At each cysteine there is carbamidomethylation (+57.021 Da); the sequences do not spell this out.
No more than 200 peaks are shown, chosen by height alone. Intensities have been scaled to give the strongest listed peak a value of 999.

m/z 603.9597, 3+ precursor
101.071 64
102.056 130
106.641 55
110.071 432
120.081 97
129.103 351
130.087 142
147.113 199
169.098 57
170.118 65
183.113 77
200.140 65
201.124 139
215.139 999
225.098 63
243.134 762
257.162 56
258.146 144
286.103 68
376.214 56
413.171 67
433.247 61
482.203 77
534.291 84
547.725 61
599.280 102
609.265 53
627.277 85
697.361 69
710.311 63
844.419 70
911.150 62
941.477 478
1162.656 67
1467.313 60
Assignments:
ion	m/z
y1 +K	147.113
y3 +TQ	376.214
y4 +G	433.247
y5 +T	534.291
y6 +Y	697.361
y7 +F	844.419
y8 +P	941.477
b2 +IE	243.134
y1-18	129.103
y1-17	130.087
y2-18	257.162
y2-17	258.146
a2	215.139
SH internal	225.098
Imm-Q	101.071
Imm-E	102.056
Imm-H	110.071
Imm-F	120.081
Leading candidate: IEVSSESHPFYTGTQK (confidence 99%)
Error: -0.5 ppm
Explained intensity: 78%
Stretches of unproven order: I1-E2, V3-H8, T14-Q15

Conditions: The sample was obtained from Cupriavidus necator H16. Biotinylated promoter DNA on streptavidin magnetic beads pulled down proteins from French-press lysates. Eluates were separated by SDS-PAGE, then in-gel reduced, alkylated and trypsin-digested, and desalted on C18 StageTips. Analysis used a 50 cm C18 nanoLC column on a Q Exactive HF, DDA top10 HCD. Conditions of this sample: strain: Re2058/pCB113 (derived from H16); material: promoter pull-down eluate from crude protein extract; medium: mineral salts medium with canola oil and urea; treatment: promoter DNA pull-down. Digestion protease: trypsin. Spectra were acquired on Q Exactive HF. Note that fragments of known charge are reported as if singly charged.